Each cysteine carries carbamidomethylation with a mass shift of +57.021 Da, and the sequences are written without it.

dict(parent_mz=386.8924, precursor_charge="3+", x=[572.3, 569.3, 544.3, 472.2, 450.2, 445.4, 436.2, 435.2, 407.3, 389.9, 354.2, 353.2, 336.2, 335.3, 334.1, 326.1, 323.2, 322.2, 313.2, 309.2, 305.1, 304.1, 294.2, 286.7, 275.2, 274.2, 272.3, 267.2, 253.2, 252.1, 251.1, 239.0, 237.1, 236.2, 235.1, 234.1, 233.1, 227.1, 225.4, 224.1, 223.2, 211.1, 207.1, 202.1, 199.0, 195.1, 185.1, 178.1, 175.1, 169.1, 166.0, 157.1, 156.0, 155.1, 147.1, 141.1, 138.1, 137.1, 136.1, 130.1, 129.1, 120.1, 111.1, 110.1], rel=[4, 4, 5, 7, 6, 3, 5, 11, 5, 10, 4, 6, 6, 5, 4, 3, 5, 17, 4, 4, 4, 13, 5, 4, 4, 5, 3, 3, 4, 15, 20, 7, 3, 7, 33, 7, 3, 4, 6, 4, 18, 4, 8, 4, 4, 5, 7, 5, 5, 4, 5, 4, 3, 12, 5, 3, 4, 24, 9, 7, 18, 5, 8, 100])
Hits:
1. HLALHPHTPK[Label:13C(6)15N(2)] [very strong, 99%]
PTMs: a heavy SILAC label on K10 | Chemical formula: C47[13C]6H83N15[15N]2O12 | Calculated mass: 1157.6549 Da | Precursor mass error: +0.4 ppm | Intensity explained: 52% | Species: Homo sapiens | Neutral mass: 1157.655 Da | Order taken from the database: H1-L2, P6-H7
Matched peaks:
* 110.1 = imm(H)
* 137.1 = y1-H2O
* 155.1 = y1
* 223.2 = a2
* 233.1 = b2-H2O
* 235.1 = y2-NH3
* 251.1 = b2
* 252.1 = y2
* 304.1 = b3-H2O
* 322.2 = b3
* 353.2 = y3
* 435.2 = b4
* 472.2 = y4-H2O
* 572.3 = b5

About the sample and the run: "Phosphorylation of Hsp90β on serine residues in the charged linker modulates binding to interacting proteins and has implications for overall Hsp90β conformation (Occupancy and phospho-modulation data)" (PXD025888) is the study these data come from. Organism of origin: Homo sapiens. The data come from Orbitrap Fusion. Fragment masses are of low resolution, good to about 0.5 m/z.